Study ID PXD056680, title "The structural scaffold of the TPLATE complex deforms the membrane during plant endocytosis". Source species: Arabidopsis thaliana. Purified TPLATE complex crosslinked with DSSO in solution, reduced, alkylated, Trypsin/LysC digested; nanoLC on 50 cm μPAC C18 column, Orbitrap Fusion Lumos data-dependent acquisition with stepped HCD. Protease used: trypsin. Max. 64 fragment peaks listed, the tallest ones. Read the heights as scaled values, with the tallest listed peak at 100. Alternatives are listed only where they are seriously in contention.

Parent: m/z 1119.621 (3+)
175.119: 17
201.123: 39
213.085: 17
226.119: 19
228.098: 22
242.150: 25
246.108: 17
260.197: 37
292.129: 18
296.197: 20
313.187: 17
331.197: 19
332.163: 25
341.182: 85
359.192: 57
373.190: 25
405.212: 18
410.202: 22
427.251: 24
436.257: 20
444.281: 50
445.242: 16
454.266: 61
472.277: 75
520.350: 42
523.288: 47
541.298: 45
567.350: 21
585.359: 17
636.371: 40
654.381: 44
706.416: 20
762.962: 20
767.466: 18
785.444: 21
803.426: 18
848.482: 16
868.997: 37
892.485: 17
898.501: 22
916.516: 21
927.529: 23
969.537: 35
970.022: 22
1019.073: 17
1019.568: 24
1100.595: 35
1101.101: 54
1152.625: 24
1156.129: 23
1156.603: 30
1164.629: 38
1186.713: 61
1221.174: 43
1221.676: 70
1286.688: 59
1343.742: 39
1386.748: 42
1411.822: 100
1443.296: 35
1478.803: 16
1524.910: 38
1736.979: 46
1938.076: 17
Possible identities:
  ISGTLLSLMIQYVSNPDLPQPLKNVDFILK	0.99
Modifications: none
Formula: C155H254N36O44S
Monoisotopic mass: 3355.8465 Da
Cleavages seen: 17 of 29
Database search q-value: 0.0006
Measured neutral mass: 3355.841 Da
Stretches of unproven order: I1-S2, G3-T4, S7-L8, S14-N15, P16-D17, P19-Q20, P21-K23, N24-D26, F27-I28, L29-K30
Fragment assignments: b2 = 201.123; internal PD = 213.085; internal PQ = 226.119; internal SGT-18 = 228.098; internal IQ = 242.150; internal SGT = 246.108; y2 = 260.197; internal QY = 292.129; a4 = 331.197; internal SLM = 332.163; b4-18 = 341.182; b4 = 359.192; internal MIQ = 373.190; internal IQY = 405.212; internal LPQP = 436.257; a5 = 444.281; b5-18 = 454.266; b5 = 472.277; y4 = 520.350; b6-18 = 567.350; b6 = 585.359; b7-18 = 654.381; y12^2 = 706.416; y13^2 = 762.962; b8-18 = 767.466; y7 = 848.482; y15^2 = 868.997; b9-18 = 898.501; b9 = 916.516; y17^2 = 969.537; y18^2 = 1019.073; y18^2+i = 1019.568; y19^2 = 1100.595; y19^2+i = 1101.101; y20-17^2 = 1156.129; y20^2 = 1164.629; y10 = 1186.713; y21^2 = 1221.174; y21^2+i = 1221.676; y22^2 = 1286.688; y24^2 = 1386.748; y12 = 1411.822; y25^2 = 1443.296; y13 = 1524.910; y15 = 1736.979; y17 = 1938.076